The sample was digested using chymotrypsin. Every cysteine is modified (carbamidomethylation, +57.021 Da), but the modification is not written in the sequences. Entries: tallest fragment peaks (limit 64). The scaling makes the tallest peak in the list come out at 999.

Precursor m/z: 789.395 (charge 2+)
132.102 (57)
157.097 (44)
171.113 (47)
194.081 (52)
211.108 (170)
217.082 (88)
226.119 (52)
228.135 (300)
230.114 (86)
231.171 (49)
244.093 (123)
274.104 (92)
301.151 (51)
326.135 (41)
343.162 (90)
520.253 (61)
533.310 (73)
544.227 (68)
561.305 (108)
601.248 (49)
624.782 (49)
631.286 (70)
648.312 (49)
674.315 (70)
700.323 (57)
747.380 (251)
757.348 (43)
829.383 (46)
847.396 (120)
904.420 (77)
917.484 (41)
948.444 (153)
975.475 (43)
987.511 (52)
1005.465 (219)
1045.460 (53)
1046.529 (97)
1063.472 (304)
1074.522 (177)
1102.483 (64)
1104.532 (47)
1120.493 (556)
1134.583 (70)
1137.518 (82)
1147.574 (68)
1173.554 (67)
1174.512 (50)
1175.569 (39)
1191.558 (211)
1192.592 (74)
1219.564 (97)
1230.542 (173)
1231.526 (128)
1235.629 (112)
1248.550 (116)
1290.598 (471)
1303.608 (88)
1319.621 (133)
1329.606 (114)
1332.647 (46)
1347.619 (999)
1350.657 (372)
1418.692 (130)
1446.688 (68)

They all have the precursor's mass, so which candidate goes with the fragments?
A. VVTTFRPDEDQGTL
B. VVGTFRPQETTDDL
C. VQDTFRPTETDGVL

C fits best.

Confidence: 99%
Peaks accounted for: 132.102 = y1, 231.171 = y2, 987.511 = y9, 1134.583 = y10, 1235.629 = y11, 1350.657 = y12, 228.135 = b2, 343.162 = b3, 747.380 = b6, 1074.522 = b9, 1175.569 = b10, 1290.598 = b11, 1347.619 = b12, 674.315 = b12 2+, 1446.688 = b13, 1332.647 = y12-H2O, 211.108 = b2-NH3, 326.135 = b3-NH3, 1329.606 = b12-H2O, 1046.529 = a9, 1147.574 = a10, 1319.621 = a12, 1418.692 = a13, 157.097 = int. GV, 217.082 = int. DT, 244.093 = int. QD, 274.104 = int. TDG, 520.253 = int. DTFR, 544.227 = int. PTETD, 601.248 = int. PTETDG